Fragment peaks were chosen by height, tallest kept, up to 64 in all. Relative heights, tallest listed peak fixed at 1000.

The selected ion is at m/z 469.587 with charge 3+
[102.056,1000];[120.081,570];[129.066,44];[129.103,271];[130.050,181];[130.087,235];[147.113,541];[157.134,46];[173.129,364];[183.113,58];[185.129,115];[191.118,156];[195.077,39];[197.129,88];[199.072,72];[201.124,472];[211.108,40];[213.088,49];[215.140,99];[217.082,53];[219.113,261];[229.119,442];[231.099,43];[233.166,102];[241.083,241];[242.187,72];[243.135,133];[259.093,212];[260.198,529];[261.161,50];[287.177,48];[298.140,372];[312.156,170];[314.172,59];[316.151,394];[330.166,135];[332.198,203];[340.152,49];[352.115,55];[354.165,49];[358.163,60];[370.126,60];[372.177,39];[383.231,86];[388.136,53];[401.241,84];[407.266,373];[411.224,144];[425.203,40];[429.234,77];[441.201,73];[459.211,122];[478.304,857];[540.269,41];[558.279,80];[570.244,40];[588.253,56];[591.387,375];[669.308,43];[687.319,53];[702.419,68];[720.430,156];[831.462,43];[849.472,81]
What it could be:
1) VESLQ(+0.98)EEIAFLK: 98%
Modifications: deamidation on Q5; Molecular formula: C64H103N13O22; Matched intensity: 88%; Protein: Vimentin (VIM, P08670); Residues: 224-235; Organism: Homo sapiens
Ion assignments: 102.056 = E immonium | 120.081 = F immonium | 129.103 = y_1-H2O | 130.087 = y_1-NH3 | 147.113 = y_1 | 157.134 = int(IA-CO) | 185.129 = int(IA) | 191.118 = int(AF-CO) | 199.072 = int(ES-H2O) | 201.124 = a_2 | 211.108 = b_2-H2O | 215.140 = int(LQ(+0.98)-CO) | 217.082 = int(ES) | 219.113 = int(AF) | 229.119 = b_2 | 231.099 = int(Q(+0.98)E-CO) | 233.166 = int(FL-CO) | 241.083 = int(Q(+0.98)E-H2O) | 242.187 = y_2-H2O | 243.135 = int(LQ(+0.98)) | 259.093 = int(Q(+0.98)E) | 260.198 = y_2 | 261.161 = int(FL) | 298.140 = b_3-H2O | 312.156 = int(ESL-H2O) | 314.172 = int(EIA) | 316.151 = b_3 | 330.166 = int(ESL) | 332.198 = int(IAF) | 354.165 = int(LQ(+0.98)E-H2O) | 370.126 = int(Q(+0.98)EE-H2O) | 372.177 = int(LQ(+0.98)E) | 388.136 = int(Q(+0.98)EE) | 401.241 = a_4 | 407.266 = y_3 | 411.224 = b_4-H2O | 429.234 = b_4 | 459.211 = int(ESLQ(+0.98)) | 478.304 = y_4 | 540.269 = b_5-H2O | 558.279 = b_5 | 591.387 = y_5 | 669.308 = b_6-H2O | 687.319 = b_6 | 702.419 = y_6-H2O | 720.430 = y_6 | 831.462 = y_7-H2O | 849.472 = y_7

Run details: Origin (species): Homo sapiens. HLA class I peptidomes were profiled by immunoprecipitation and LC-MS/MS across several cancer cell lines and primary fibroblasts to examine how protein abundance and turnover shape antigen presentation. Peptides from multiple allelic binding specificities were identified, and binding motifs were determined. The sample: material: cells; extract: HLA class I bound peptides (immunoprecipitation); fraction: SCX fraction 1. The spectra were recorded with HCD fragmentation.